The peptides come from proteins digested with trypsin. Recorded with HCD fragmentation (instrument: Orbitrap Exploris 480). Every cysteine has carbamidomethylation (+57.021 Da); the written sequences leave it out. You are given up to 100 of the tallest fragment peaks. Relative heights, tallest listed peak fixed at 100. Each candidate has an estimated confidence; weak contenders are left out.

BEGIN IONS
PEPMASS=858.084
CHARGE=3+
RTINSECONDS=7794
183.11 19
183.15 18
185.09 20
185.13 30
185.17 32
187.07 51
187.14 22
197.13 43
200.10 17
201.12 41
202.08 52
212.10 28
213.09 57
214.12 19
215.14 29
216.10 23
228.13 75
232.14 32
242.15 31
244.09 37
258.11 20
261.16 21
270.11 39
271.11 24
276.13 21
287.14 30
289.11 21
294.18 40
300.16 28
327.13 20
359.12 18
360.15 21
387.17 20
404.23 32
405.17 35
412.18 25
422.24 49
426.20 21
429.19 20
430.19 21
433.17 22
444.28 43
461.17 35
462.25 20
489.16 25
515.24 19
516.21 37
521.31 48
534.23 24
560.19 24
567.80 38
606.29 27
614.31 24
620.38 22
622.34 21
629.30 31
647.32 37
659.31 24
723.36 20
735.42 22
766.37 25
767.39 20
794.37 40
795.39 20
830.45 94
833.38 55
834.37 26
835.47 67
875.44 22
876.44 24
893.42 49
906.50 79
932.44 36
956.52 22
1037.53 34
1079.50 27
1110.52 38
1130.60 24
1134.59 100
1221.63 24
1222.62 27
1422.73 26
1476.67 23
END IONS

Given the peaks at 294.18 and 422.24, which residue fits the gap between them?
The observed gap, 128.06, agrees with the residue mass of glutamine (Q), 128.06.

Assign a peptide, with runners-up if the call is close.
ADPDGYTLFVASNSPMATNVVQFK
Confidence in the match: 0.99
Next best: n/a

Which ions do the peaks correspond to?
y10 (1134.59) | y8 (906.50) | y7 (835.47) | b8 (833.38) | b2 (187.07) | y3 (422.24) | y4 (521.31) | y2 (294.18) | internal-PDG (270.11) | y10²⁺ (567.80) | y3-H2O (404.23) | internal-ATN (287.14) | b10 (1079.50) | y11 (1221.63) | internal-SNS-H2O (271.11) | y5 (620.38) | internal-PDGY (433.17) | internal-ASNS (360.15) | internal-SNS (289.11) | y4²⁺ (261.16) | internal-SPMA (387.17)

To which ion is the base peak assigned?
m/z 1134.59 represents y10, namely the last 10 residues (PMATNVVQFK), charge 1+.

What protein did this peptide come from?
Extra-cytoplasmic solute receptor (bug, Q1LCB1), residues 82 to 105.